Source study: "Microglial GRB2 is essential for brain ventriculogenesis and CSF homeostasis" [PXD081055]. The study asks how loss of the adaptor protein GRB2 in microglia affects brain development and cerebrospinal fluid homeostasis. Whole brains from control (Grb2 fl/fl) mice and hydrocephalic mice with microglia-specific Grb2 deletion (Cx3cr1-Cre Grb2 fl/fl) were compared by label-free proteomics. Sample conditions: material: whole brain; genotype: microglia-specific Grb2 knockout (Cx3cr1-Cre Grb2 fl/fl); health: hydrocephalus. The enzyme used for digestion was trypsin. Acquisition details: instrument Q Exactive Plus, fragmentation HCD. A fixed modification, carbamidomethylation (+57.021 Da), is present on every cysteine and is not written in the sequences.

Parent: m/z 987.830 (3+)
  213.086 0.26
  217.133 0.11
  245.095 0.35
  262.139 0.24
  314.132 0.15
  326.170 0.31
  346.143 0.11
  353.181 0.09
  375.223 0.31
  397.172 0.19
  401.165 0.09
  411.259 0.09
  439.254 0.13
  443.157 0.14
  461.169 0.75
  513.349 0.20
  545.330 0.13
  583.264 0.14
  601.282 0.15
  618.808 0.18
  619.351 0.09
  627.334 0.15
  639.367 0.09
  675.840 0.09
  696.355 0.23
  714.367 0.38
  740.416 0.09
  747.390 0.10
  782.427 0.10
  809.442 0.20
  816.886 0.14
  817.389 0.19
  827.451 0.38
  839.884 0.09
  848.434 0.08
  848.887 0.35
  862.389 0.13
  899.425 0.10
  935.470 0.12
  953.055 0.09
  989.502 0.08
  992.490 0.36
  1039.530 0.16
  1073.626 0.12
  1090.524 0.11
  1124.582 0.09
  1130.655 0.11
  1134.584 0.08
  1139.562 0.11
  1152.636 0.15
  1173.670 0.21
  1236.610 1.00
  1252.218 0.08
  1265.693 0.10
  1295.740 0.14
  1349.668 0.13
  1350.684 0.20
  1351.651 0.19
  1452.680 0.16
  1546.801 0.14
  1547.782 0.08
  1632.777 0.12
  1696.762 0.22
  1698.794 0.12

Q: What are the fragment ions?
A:
262.139 → y2 +DK
375.223 → y3 +I
545.330 → y5 +AV
747.390 → y7 +SD
848.434 → y8 +T
935.470 → y9 +S
992.490 → y10 +G
1139.562 → y11 +F
1236.610 → y12 +P
618.808 → y12++
1351.651 → y13 +D
1452.680 → y14 +T
1696.762 → y16 +PM[Oxidation]
848.887 → y16++
401.165 → b4
601.282 → b6 +SL
714.367 → b7 +L
827.451 → b8 +L
1039.530 → b10 +PD
1265.693 → b12 +LL
1632.777 → y16-CH4SO
816.886 → y16-CH4SO++
839.884 → y16-H2O++
583.264 → b6-H2O
696.355 → b7-H2O
809.442 → b8-H2O
213.086 → int(PD)
245.095 → int(PM[Oxidation])
314.132 → int(PDT)
326.170 → int(LPD)
346.143 → int(PM[Oxidation]T)
439.254 → int(LLPD)
461.169 → int(PM[Oxidation]TD)
627.334 → int(PDTSLL)
817.389 → y16-CH4SO++ 13C

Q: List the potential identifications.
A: SPDTSLLLPDLLPM[Oxidation]TDPFGSTSDAVIDK (0.99)

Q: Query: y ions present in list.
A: y2, y3, y5, y7, y8, y9, y10, y11, y12, y13, y14 and y16.

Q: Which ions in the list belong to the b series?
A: b4, b6, b7, b8, b10 and b12.

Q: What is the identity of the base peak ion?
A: Assignment for m/z 1236.610: y12, i.e. the last 12 residues (PFGSTSDAVIDK), charge 1+.

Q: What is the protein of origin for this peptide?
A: AP2-associated protein kinase 1 (Aak1, Q3UHJ0), residues 795 to 822.